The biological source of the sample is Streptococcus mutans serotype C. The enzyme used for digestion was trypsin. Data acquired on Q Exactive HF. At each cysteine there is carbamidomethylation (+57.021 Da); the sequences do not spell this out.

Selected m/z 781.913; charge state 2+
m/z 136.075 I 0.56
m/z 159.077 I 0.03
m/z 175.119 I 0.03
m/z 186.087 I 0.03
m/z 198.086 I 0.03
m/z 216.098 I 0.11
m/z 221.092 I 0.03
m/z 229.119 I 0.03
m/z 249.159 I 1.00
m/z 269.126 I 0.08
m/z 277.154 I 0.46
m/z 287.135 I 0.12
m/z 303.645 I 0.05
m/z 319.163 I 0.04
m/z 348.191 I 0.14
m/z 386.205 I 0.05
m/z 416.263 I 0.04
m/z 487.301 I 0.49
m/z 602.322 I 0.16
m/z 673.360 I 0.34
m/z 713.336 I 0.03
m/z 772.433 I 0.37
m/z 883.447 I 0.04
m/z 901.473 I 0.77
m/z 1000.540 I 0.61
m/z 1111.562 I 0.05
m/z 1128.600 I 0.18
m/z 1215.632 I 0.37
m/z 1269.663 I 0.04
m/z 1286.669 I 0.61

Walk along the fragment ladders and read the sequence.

The 2+ precursor ion, m/z 781.913, has neutral mass 1561.811 Da.

Reading the y ions from the C-terminus, with water plus a proton (19.018) as the start:
y1 175.119: +156.101 = R
y ion 416.263: +241.144 = a gap that fits L/I + Q (order open)
y ion 487.301: +71.038 = A
y ion 602.322: +115.021 = D
y ion 673.360: +71.038 = A
y ion 772.433: +99.073 = V
y ion 901.473: +129.040 = E
y ion 1000.540: +99.067 = V
y ion 1128.600: +128.060 = Q
y ion 1215.632: +87.032 = S
y ion 1286.669: +71.037 = A
From the last y ion up to MH+: 276.15 = a gap that fits L/I + Y (order open)

b ions: N-terminus first, starting mass one proton (1.007):
b2 277.154: +276.147 = a gap that fits L/I + Y (order open)
b3 348.191: +71.037 = A

What the steps support is {276.147}ASQVEVADA{241.144}R; they leave the rest open.

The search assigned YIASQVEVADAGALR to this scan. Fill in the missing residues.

276.147: YI, 276.147 by calculation
241.144: GAL, 241.143 by calculation
Whole peptide: calculated 1561.810 Da, measured 1561.811.

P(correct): 0.99
Labelled peaks:
  175.12 y1
  416.26 y4
  487.30 y5
  602.32 y6
  673.36 y7
  772.43 y8
  901.47 y9
  1000.54 y10
  1128.60 y11
  1215.63 y12
  1286.67 y13
  277.15 b2
  348.19 b3
  1111.56 y11-NH3
  249.16 a2
  159.08 internal AS
  198.09 internal SQ-H2O
  216.10 internal SQ
  229.12 internal VE
  269.13 internal ASQ-H2O
  287.14 internal ASQ
  386.21 internal ASQV
  136.08 immonium Y